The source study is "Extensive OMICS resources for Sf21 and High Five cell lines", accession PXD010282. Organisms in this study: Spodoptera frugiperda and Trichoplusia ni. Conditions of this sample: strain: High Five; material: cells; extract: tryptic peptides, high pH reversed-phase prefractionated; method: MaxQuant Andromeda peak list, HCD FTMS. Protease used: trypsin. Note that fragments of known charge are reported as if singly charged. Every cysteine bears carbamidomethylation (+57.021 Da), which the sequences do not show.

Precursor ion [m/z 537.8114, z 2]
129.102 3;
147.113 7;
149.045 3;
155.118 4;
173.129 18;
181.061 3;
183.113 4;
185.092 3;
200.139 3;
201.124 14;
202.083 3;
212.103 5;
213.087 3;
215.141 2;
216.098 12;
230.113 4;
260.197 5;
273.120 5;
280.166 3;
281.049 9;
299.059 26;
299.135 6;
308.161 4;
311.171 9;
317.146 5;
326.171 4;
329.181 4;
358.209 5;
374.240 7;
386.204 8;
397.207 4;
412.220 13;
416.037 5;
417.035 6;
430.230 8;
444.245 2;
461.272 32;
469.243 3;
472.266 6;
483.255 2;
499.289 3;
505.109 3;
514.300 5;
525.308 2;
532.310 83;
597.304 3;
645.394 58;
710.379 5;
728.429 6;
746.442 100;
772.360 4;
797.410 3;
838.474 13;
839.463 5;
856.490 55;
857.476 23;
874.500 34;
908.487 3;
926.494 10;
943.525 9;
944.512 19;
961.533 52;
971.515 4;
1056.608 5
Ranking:
1. LSQTIASNIK	0.99
Mods: none | Elemental formula: C46H83N13O16 | Theoretical neutral mass: 1073.6081 Da | Precursor error: +0.2 ppm | Share of listed intensity explained: 81% | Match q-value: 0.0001 | Order not shown by the fragments: none
Assignments: y1 = 147.113; y2 = 260.197; y3 = 374.240; y4 = 461.272; y5 = 532.310; y6 = 645.394; y7 = 746.442; y8 = 874.500; y9 = 961.533; b2 = 201.124; b3 = 329.181; b4 = 430.230; y1-H2O = 129.102; y4-NH3 = 444.245; y5-H2O = 514.300; y7-H2O = 728.429; y8-H2O = 856.490; y8-NH3 = 857.476; y9-H2O = 943.525; y9-NH3 = 944.512; y9-H2O^2 = 472.266; b2-H2O = 183.113; b3-H2O = 311.171; b4-H2O = 412.220; b5-H2O = 525.308; b8-H2O = 797.410; a2 = 173.129; internal-SN = 202.083; internal-QT-H2O = 212.103; internal-TI = 215.141; internal-SQ = 216.098; internal-QT = 230.113; internal-ASN = 273.120; internal-SQT-H2O = 299.135; internal-SQT = 317.146; internal-IASN = 386.204